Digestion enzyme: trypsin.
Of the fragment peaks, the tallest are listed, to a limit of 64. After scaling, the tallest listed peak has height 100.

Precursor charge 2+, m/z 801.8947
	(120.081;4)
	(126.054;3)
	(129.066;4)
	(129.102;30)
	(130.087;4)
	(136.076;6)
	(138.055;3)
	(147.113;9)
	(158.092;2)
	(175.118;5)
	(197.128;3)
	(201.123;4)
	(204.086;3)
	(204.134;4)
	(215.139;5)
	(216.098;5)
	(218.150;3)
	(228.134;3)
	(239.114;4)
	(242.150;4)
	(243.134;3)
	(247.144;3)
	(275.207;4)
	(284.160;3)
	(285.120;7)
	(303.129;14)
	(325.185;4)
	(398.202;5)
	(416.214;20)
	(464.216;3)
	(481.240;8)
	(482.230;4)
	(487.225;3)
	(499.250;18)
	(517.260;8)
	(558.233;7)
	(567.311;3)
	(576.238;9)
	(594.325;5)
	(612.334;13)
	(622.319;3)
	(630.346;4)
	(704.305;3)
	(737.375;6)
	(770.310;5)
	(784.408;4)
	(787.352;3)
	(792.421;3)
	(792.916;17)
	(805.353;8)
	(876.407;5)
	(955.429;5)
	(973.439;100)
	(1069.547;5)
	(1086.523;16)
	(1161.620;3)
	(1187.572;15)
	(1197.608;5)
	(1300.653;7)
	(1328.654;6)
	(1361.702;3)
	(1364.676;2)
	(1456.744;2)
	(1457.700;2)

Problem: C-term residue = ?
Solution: Residue: lysine (K).

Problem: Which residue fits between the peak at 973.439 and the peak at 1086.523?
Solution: The gap comes to 113.084. The residue that fits is leucine or isoleucine (L/I), residue mass 113.084.

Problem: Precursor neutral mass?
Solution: By the relation M = (m/z − 1.00728) × 2, M is 1601.775 Da.

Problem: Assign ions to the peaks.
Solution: [(973.439, "y(9)"), (129.102, "y(1)-18"), (416.214, "b(4)"), (499.250, "b(5)-18"), (1086.523, "y(10)"), (1187.572, "b(11)"), (303.129, "b(3)"), (612.334, "b(6)-18"), (147.113, "y(1)"), (517.260, "b(5)"), (805.353, "y(7)"), (558.233, "y(5)-18"), (285.120, "b(3)-18"), (1300.653, "y(12)"), (215.139, "LT internal"), (955.429, "y(9)-18"), (398.202, "b(4)-18"), (216.098, "SQ internal"), (630.346, "b(6)"), (130.087, "y(1)-17"), (204.134, "y(2)"), (242.150, "QL internal"), (487.225, "y(9)^2+"), (197.128, "LT-18 internal"), (704.305, "y(6)")]

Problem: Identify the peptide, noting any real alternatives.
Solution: SSQLTLPATQC[Carbamidomethyl]PDGK, probability 99%